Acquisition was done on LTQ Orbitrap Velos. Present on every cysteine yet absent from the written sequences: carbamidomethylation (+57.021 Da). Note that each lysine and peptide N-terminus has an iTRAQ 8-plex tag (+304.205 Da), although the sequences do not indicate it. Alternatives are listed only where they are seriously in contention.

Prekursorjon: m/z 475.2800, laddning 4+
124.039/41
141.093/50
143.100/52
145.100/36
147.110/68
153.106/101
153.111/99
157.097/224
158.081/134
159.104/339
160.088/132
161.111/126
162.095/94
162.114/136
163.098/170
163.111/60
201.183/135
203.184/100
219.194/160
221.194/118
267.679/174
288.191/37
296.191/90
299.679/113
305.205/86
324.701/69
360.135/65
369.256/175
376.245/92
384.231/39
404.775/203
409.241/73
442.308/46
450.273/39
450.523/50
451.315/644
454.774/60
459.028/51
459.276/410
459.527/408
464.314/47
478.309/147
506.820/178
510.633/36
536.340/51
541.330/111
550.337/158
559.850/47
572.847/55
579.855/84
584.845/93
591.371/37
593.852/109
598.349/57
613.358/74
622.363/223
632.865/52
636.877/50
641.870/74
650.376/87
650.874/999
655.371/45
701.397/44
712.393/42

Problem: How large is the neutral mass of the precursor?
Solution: In daltons, 1897.091, from (m/z − 1.00728) × 4.

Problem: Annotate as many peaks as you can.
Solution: 451.315 [y1]; 598.349 [y2]; 299.679 [y2²⁺]; 655.371 [y3]; 712.393 [y4]; 369.256 [b1²⁺]; 404.775 [b2²⁺]; 478.309 [b3²⁺]; 506.820 [b4²⁺]; 550.337 [b5²⁺]; 593.852 [b6²⁺]; 622.363 [b7²⁺]; 650.874 [b8²⁺]; 267.679 [y2-CH4SO²⁺]; 591.371 [y3-CH4SO]; 541.330 [b5-H2O²⁺]; 584.845 [b6-H2O²⁺]; 613.358 [b7-H2O²⁺]; 641.870 [b8-H2O²⁺]; 459.276 [prec-CH4SO⁴⁺]; 459.527 [prec-CH4SO⁴⁺+i]

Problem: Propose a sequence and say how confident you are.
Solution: KAFGSSGGM[+15.9949]K - secure, 99%

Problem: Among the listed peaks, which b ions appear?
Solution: b1, b2, b3, b4, b5, b6, b7 and b8.

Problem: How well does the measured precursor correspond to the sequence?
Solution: Using the theoretical m/z of 475.2788, one obtains an error of +2.6 ppm.